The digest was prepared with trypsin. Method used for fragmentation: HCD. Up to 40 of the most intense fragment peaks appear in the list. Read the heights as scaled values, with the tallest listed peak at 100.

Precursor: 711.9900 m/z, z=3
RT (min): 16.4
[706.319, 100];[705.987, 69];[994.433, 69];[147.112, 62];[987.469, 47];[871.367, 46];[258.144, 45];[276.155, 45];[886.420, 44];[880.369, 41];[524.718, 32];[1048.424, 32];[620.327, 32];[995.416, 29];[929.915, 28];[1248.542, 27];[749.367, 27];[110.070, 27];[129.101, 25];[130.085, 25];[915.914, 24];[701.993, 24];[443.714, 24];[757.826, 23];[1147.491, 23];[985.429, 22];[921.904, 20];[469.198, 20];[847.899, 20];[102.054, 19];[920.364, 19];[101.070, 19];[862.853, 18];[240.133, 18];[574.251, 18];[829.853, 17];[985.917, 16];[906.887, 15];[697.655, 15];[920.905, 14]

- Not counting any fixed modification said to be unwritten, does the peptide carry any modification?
  Yes, specifically acetylation on the N-terminus and carbamidomethylation on C7.

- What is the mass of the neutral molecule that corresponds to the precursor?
  (m/z − 1.00728) × 3 = 2132.948 Da.

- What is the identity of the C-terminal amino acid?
  Lysine, K.

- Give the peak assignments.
  - 147.112: y1
- 276.155: y2
- 620.327: y6
- 749.367: y7
- 886.420: y8
- 443.714: y8^2
- 987.469: y9
- 920.364: b7
- 1048.424: b8
- 524.718: b8^2
- 1147.491: b9
- 574.251: b9^2
- 1248.542: b10
- 757.826: b12^2
- 829.853: b14^2
- 880.369: b15^2
- 929.915: b16^2
- 994.433: b17^2
- 129.101: y1-H2O
- 130.085: y1-NH3
- 258.144: y2-H2O
- 871.367: b15-H2O^2
- 920.905: b16-H2O^2
- 985.429: b17-H2O^2
- 985.917: b17-NH3^2
- 102.054: a1
- 705.987: precursor-H2O^3
- 706.319: precursor-NH3^3
- 101.070: immonium Q
- 110.070: immonium H

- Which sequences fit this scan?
  [Acetyl]-SHRSYSC[Carbamidomethyl]QVTHEGSTVEK [firm]